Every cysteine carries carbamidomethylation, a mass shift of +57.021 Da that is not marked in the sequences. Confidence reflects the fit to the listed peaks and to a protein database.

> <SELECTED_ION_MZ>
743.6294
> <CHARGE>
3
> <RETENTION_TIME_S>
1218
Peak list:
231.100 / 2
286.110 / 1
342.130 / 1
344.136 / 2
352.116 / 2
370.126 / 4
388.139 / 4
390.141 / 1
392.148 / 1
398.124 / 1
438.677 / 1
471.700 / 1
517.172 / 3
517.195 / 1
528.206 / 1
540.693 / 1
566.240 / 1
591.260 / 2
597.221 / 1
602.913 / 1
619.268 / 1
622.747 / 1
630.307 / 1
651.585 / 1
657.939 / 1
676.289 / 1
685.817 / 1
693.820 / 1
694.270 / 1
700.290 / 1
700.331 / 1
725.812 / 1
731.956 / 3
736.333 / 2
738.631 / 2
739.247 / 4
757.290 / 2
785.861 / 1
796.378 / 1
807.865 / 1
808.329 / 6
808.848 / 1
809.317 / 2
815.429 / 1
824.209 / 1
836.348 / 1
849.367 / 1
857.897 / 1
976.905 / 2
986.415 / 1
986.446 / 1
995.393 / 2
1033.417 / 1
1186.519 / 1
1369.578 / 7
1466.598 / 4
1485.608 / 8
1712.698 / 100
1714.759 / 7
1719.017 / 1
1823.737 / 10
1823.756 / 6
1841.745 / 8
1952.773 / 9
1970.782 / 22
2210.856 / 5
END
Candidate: EEEEPMDTSSVTHTEHY[Phospho]K 85% / EEEEPMDTSSVTHT[Phospho]EHYK 15%
The peaks do not settle the modification site.
Calculated monoisotopic mass: 2227.8617 Da
Precursor mass error: +2.1 ppm
Backbone bonds with an ion: 9 of 17
From protein: Heterogeneous nuclear ribonucleoprotein R (HNRNPR, O43390)
Position in protein: 14-31
Protein's organism: Homo sapiens
Order not fixed by the main ion series: M6-D7, T8-S9, S10-V11, T12-H13, T14-H16, Y17-K18
Peak labels (first sequence):
| m/z | ion |
|---|---|
| 390.141 | y2 |
| 757.290 | y5 |
| 995.393 | y7 |
| 591.260 | y9²⁺ |
| 1369.578 | y11 |
| 808.329 | y13²⁺ |
| 1712.698 | y14 |
| 1841.745 | y15 |
| 1970.782 | y16 |
| 388.139 | b3 |
| 517.172 | b4 |
| 438.677 | y6-H2O²⁺ |
| 676.289 | y11-H2O²⁺ |
| 1466.598 | y12-H2O |
| 1823.737 | y15-H2O |
| 1952.773 | y16-H2O |
| 976.905 | y16-H2O²⁺ |
| 370.126 | b3-H2O |
| 231.100 | a2 |

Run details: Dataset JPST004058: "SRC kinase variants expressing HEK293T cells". The sample was prepared from Homo sapiens. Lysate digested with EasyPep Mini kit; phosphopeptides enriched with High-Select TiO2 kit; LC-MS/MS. The sample: strain: HEK293T; material: cell lysate; extract: TiO2 phosphopeptide enrichment. The peptides result from digestion with trypsin.